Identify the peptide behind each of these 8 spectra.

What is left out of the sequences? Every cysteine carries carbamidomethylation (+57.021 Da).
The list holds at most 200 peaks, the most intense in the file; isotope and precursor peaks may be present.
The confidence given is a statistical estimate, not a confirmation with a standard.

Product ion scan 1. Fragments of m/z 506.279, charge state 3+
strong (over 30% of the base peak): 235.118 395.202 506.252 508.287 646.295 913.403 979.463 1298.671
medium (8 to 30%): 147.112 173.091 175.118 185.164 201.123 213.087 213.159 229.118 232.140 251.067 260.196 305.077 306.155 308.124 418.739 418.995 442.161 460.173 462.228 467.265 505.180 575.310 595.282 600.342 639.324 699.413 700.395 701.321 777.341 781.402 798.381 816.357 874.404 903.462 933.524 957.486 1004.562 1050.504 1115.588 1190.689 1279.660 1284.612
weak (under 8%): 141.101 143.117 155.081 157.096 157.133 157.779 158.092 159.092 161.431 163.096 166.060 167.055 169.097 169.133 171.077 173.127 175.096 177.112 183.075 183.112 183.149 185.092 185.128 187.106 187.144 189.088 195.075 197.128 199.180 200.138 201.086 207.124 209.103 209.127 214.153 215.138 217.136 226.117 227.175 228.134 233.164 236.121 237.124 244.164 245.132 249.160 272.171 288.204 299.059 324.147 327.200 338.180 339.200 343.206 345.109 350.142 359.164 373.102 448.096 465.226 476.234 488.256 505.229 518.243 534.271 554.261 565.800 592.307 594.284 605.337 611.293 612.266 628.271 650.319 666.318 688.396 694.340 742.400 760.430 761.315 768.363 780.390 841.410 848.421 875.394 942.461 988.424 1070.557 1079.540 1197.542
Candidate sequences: {"EAALQAPHVLSQPR": "fairly confident"}
Elemental formula: C66H109N21O20 | Protein's organism: Homo sapiens | Residues whose order the peaks leave open: E1-A2, A3-Q5, L10-Q12
What each peak is:
m/z 158.092: y1-NH3
m/z 173.091: a2
m/z 175.118: y1
m/z 183.075: b2-H2O
m/z 201.086: b2
m/z 272.171: y2
m/z 418.739: y7++
m/z 467.265: y8++
m/z 600.342: y5
m/z 699.413: y6
m/z 933.524: y8
m/z 1004.562: y9
m/z 1115.588: y10-NH3

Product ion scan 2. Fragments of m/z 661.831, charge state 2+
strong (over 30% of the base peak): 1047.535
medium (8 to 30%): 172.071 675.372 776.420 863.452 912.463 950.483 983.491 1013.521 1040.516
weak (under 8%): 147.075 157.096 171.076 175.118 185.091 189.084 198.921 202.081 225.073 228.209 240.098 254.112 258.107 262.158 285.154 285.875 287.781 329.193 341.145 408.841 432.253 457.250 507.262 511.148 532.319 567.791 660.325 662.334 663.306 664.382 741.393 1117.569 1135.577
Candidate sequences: {"TSSPSSTGSVSLGR": "confident"}
Elemental formula: C52H91N17O23 | Protein's organism: Homo sapiens | Residues whose order the peaks leave open: T1-S2, G8-V10, S11-G13
What each peak is:
m/z 157.096: internal SP-CO
m/z 171.076: b2-H2O
m/z 175.118: y1
m/z 185.091: internal SP
m/z 189.084: b2
m/z 258.107: b3-H2O
m/z 432.253: y4
m/z 567.791: y12++
m/z 675.372: y7
m/z 776.420: y8
m/z 863.452: y9
m/z 950.483: y10
m/z 1047.535: y11

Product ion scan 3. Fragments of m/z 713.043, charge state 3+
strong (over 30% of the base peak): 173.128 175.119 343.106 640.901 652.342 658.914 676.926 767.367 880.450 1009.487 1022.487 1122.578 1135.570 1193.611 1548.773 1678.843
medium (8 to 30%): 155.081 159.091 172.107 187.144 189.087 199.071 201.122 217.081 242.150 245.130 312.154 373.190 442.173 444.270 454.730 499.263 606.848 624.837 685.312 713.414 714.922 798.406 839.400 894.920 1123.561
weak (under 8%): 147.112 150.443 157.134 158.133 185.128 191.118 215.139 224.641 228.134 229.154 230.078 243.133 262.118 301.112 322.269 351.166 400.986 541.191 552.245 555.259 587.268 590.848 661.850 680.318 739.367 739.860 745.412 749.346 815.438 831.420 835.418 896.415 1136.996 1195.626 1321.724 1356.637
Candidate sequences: {"QACVLMIKALELDSNLYR": "fairly confident"}
Elemental formula: C93H157N25O28S2 | Protein's organism: Homo sapiens | Residues whose order the peaks leave open: Q1-I7, S14-Y17
What each peak is:
m/z 172.107: a2
m/z 175.119: y1
m/z 343.106: b3-NH3
m/z 373.190: internal CVL
m/z 442.173: b4-NH3
m/z 499.263: b9-H2O++
m/z 555.259: b5-NH3
m/z 652.342: y5
m/z 685.312: b6-H2O
m/z 767.367: y6
m/z 798.406: b7-H2O
m/z 835.418: b15-NH3++
m/z 880.450: y7
m/z 1009.487: y8
m/z 1122.578: y9
m/z 1193.611: y10
m/z 1321.724: y11

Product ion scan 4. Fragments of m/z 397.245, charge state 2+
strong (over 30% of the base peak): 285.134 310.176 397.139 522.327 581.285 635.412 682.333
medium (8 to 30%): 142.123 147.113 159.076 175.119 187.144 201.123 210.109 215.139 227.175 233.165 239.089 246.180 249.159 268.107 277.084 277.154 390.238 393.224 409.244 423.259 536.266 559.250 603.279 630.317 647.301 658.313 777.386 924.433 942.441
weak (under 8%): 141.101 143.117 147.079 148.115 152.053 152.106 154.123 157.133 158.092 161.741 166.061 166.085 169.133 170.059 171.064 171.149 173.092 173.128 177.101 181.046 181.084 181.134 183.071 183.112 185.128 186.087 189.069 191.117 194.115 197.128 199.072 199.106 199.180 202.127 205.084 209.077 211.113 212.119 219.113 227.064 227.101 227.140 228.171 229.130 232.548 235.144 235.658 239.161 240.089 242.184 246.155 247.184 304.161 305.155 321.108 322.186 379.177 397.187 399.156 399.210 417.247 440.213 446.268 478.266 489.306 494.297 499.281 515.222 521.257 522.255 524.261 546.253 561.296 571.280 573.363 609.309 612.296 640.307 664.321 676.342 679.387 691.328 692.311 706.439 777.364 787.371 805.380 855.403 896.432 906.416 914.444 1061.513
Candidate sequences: {"SAILYVK": "confident"}
Elemental formula: C38H64N8O10 | Protein's organism: Homo sapiens | Residues whose order the peaks leave open: S1-A2
What each peak is:
m/z 147.113: y1
m/z 148.115: y1 M+1
m/z 159.076: b2
m/z 228.171: y2-H2O
m/z 246.180: y2
m/z 247.184: y2 M+1
m/z 409.244: y3
m/z 522.327: y4
m/z 635.412: y5

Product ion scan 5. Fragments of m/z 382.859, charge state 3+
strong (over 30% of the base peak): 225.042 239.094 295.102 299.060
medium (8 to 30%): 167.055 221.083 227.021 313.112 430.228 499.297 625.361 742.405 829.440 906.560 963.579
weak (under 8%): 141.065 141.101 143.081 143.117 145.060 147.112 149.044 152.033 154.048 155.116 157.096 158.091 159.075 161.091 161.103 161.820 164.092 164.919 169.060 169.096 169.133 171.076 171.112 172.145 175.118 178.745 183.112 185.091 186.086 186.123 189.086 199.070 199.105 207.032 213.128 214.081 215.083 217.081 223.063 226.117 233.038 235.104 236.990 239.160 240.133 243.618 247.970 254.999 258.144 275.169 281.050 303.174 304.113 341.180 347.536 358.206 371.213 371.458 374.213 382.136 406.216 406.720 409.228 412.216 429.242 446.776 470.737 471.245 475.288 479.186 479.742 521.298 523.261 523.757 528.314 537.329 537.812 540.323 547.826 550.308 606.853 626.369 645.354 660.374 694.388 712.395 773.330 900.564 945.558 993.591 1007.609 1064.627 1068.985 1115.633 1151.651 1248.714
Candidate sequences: {"TSESPSKPGEK": "fairly confident"}
Elemental formula: C47H79N13O20 | Protein's organism: Homo sapiens | Residues whose order the peaks leave open: S6-K7, P8-E10
What each peak is:
m/z 147.112: y1
m/z 161.091: a2
m/z 171.076: b2-H2O
m/z 189.086: b2
m/z 258.144: y2-H2O
m/z 406.216: y8-H2O++
m/z 412.216: y4-H2O
m/z 430.228: y4
m/z 470.737: y9-H2O++
m/z 479.742: y9++
m/z 523.261: y10++
m/z 645.354: y6
m/z 742.405: y7
m/z 829.440: y8

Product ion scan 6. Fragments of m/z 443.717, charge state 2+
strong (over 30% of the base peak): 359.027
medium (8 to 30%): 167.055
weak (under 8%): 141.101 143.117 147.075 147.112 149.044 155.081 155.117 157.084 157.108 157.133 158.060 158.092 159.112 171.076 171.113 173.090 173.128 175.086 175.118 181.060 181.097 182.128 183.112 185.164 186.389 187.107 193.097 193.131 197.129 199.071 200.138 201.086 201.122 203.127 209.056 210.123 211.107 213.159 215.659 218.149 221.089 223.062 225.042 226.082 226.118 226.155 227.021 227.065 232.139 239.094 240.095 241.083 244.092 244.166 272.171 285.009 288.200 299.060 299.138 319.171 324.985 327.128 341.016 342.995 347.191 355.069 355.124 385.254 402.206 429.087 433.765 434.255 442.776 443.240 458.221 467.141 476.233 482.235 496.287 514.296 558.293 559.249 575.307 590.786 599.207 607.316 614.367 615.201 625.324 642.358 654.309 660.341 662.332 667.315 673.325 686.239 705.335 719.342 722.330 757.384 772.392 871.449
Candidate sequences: {"EDQEPIR": "fairly confident"}
Elemental formula: C36H59N11O15 | Protein's organism: Homo sapiens | Residues whose order the peaks leave open: none
What each peak is:
m/z 157.108: y1-H2O
m/z 158.092: y1-NH3
m/z 175.118: y1
m/z 227.065: b2-H2O
m/z 288.200: y2
m/z 355.124: b3-H2O
m/z 385.254: y3
m/z 496.287: y4-H2O
m/z 514.296: y4
m/z 625.324: y5-NH3
m/z 642.358: y5
m/z 757.384: y6

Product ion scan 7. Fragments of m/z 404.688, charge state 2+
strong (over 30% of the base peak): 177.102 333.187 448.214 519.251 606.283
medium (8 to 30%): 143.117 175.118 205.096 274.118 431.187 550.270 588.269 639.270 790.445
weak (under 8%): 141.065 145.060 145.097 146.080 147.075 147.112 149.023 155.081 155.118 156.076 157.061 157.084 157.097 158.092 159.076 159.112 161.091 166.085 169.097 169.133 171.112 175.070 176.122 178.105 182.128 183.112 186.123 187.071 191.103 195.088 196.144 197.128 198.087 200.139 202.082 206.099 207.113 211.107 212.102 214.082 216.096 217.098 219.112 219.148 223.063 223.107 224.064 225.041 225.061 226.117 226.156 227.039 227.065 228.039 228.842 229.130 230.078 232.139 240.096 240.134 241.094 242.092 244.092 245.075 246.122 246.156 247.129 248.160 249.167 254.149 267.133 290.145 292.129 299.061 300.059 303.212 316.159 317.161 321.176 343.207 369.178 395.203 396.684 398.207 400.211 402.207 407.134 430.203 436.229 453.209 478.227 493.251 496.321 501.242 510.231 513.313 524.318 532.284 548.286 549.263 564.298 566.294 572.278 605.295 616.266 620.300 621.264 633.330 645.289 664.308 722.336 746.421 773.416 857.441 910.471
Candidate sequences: {"GSGNFGGGR": "fairly confident"}
Elemental formula: C32H49N13O12 | Residues whose order the peaks leave open: G1-S2, F5-G7
What each peak is:
m/z 145.060: b2
m/z 158.092: y1-NH3
m/z 175.118: y1
m/z 176.122: y1 M+1
m/z 202.082: b3
m/z 232.139: y2
m/z 247.129: y5++
m/z 493.251: y5
m/z 664.308: y7

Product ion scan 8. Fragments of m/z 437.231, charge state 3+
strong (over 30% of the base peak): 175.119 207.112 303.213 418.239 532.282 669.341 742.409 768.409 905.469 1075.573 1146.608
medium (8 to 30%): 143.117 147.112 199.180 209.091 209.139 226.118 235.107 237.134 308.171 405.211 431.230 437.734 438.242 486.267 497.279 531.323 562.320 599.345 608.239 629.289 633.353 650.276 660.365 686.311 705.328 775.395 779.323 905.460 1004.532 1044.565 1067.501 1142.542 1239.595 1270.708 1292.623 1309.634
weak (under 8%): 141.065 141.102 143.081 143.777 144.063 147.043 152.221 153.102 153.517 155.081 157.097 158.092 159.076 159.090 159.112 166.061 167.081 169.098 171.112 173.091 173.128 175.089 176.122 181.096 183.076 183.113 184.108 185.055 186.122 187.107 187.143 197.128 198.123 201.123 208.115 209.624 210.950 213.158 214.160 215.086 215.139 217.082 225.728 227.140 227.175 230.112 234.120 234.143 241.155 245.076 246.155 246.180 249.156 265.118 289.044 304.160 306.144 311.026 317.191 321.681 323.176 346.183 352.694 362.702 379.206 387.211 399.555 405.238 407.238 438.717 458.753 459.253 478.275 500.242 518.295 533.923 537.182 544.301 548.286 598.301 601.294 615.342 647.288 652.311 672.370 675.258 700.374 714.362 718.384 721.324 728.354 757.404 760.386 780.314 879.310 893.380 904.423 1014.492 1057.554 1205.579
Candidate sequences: {"YAAVHVHTNAAR": "confident"}
Elemental formula: C57H88N20O16 | Protein's organism: Homo sapiens | Residues whose order the peaks leave open: none
What each peak is:
m/z 158.092: y1-NH3
m/z 175.119: y1
m/z 176.122: y1 M+1
m/z 207.112: a2
m/z 208.115: a2 M+1
m/z 235.107: b2
m/z 246.155: y2
m/z 306.144: b3
m/z 308.171: internal AVH
m/z 317.191: y3
m/z 379.206: internal AAVH
m/z 405.211: b4
m/z 407.238: internal AVHV
m/z 431.230: y4
m/z 532.282: y5
m/z 652.311: y6-NH3
m/z 669.341: y6
m/z 760.386: b7-H2O
m/z 768.409: y7
m/z 905.469: y8
m/z 1004.532: y9
m/z 1057.554: y10-H2O
m/z 1075.573: y10
m/z 1146.608: y11

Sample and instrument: The biological source of the sample is Homo sapiens. Proteins were proteolysed with trypsin. Analysis was carried out on Q Exactive.